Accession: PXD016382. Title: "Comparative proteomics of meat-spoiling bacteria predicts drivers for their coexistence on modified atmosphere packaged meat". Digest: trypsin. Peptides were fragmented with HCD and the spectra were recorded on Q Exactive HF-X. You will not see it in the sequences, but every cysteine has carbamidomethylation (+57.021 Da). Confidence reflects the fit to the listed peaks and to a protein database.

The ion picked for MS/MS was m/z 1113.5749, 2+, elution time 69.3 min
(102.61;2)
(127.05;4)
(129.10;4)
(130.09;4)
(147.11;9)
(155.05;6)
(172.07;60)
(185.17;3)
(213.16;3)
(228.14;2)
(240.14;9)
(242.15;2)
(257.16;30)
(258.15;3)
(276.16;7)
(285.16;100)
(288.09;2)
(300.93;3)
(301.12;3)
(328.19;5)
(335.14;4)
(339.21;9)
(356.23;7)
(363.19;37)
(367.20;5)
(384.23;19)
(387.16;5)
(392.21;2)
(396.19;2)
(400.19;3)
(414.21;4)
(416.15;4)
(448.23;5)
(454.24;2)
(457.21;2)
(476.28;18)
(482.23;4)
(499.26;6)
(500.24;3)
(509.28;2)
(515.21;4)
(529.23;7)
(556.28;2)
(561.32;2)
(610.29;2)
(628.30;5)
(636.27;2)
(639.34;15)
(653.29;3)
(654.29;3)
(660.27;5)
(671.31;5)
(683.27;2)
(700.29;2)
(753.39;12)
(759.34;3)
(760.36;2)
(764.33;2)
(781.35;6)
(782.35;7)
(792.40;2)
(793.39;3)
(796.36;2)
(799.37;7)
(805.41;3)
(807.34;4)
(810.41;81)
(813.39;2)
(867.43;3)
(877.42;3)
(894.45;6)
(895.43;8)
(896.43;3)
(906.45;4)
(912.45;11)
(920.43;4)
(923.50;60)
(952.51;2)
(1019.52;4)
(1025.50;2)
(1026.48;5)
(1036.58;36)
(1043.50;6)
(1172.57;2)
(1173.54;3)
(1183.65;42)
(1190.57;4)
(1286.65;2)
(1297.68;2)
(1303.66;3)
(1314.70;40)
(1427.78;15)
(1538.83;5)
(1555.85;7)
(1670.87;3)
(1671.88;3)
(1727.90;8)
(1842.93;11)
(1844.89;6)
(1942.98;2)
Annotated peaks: 129.10 y1-H2O | 130.09 y1-NH3 | 147.11 y1 | 155.05 b2-NH3 | 172.07 b2 | 185.17 int(IV-CO) | 213.16 int(IV) | 228.14 int(NI) | 242.15 int(QL) | 257.16 a3 | 258.15 y2-H2O | 276.16 y2 | 285.16 b3 | 288.09 int(DGD) | 301.12 int(GDQ) | 328.19 int(IVD) | 335.14 int(GNY) | 356.23 a4 | 363.19 y3 | 367.20 b4-NH3 | 384.23 b4 | 387.16 int(VDGD) | 392.21 int(LMF) | 414.21 int(GDQL) | 416.15 int(DGDQ) | 448.23 int(IGNY) | 476.28 y4 | 482.23 b5-NH3 | 499.26 b5 | 556.28 b6 | 639.34 y5 | 653.29 b7-H2O | 671.31 b7 | 753.39 y6 | 781.35 b8-H2O | 782.35 b8-NH3 | 792.40 y7-H2O | 793.39 y7-NH3 | 799.37 b8 | 810.41 y7 | 894.45 b9-H2O | 895.43 b9-NH3 | 912.45 b9 | 923.50 y8 | 1019.52 y18-NH3^2 | 1026.48 b10-NH3 | 1036.58 y9 | 1043.50 b10 | 1173.54 b11-NH3 | 1183.65 y10 | 1190.57 b11 | 1303.66 b12 | 1314.70 y11 | 1427.78 y12 | 1555.85 y13 | 1670.87 y14 | 1671.88 y14+i | 1727.90 y15 | 1842.93 y16
Interpretation: GNIVDGDQLMFIIGNYLSEK (confidence 99%)
Modified residues: none; Share of listed intensity explained: 85%; Backbone bonds with an ion: 18 of 19; Taxon: Brochothrix thermosphacta; Observed mass: 2225.135 Da